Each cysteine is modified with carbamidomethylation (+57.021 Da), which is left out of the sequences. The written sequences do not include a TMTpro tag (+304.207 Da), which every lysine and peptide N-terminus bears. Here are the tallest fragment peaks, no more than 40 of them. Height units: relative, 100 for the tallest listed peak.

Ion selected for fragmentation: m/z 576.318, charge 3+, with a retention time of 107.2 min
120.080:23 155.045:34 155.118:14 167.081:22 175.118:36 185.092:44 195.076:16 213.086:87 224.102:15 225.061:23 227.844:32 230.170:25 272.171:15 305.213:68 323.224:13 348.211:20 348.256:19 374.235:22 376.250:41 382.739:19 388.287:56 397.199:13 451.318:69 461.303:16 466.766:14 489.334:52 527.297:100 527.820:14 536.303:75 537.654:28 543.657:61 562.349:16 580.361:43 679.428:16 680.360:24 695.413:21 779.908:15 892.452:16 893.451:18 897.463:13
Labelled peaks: 451.32 [y1], 305.21 [intact tag], 543.66 [precursor-H3PO4+++], 489.33 [b2], 580.36 [y2], 376.25 [b1], 695.41 [b4-H3PO4], 348.21 [b4-H3PO4++], 348.26 [a1], 679.43 [y3], 562.35 [y2-H2O], 397.20 [b4++]
Candidates:
1. AIHS(ph)PGTVEK | very high
Modifications: phosphorylation on S4
Chemical formula: C61[13C]14H126N15[15N]4O24P
Share of listed intensity explained: 35%
Cleavages seen: 6 of 9
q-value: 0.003
Organism: Homo sapiens
Neutral mass: 1725.932 Da
Specificity: one end was not made by the enzyme
Order taken from the database: H3-S4, P5-T7

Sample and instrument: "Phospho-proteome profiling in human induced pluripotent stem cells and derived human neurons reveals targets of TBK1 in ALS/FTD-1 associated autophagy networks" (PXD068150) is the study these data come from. This sample is of Homo sapiens origin. Digestion protease: trypsin. The data were collected using HCD fragmentation.